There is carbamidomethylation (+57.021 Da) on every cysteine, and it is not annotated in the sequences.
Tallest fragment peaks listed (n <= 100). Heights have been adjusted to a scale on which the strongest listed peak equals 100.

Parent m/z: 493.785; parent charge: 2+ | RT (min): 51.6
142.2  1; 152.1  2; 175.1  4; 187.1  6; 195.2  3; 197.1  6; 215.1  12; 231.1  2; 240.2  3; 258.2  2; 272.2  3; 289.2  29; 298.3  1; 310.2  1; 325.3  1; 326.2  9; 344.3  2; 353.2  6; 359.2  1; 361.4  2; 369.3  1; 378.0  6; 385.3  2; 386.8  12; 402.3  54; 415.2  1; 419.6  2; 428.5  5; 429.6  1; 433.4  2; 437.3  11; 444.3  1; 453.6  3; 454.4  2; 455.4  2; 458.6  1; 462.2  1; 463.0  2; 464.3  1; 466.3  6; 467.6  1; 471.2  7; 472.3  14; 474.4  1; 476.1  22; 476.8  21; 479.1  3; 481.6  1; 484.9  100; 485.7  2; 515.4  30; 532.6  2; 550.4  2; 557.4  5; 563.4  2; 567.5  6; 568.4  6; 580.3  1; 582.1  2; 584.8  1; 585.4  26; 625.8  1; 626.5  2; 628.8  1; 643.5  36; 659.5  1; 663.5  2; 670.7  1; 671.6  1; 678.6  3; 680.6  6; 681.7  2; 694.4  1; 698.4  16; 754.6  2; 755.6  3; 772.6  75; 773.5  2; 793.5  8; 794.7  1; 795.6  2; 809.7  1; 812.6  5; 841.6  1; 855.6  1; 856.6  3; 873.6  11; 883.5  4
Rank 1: LTEQILNR 50%; ITEQILNR 50%
The sequence fits with Ile and with Leu.
Observed mass: 985.555 Da
Annotation for the leading candidate:
y1: 175.1
b2-H2O: 197.1
b2: 215.1
y4++: 258.2
y2-NH3: 272.2
y2: 289.2
b3-H2O: 326.2
y3-NH3: 385.3
y6++: 386.8
y3: 402.3
y7++: 437.3
b4: 472.3
precursor-H2O++: 484.9
y4: 515.4
a5: 557.4
b5-H2O: 567.5
b5: 585.4
y5: 643.5
b6-H2O: 680.6
b6-H2O isotope: 681.7
b6: 698.4
y6-NH3: 755.6
y6: 772.6
y6 isotope: 773.5
b7: 812.6
y7: 873.6

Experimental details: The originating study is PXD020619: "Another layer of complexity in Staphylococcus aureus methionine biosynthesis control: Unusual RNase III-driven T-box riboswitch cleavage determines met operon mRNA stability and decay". The biological material was derived from Staphylococcus aureus subsp. aureus str. Newman. Enzyme used for proteolysis: trypsin. The method of fragmentation was CID. The fragment scans are low resolution (about ±0.5 m/z).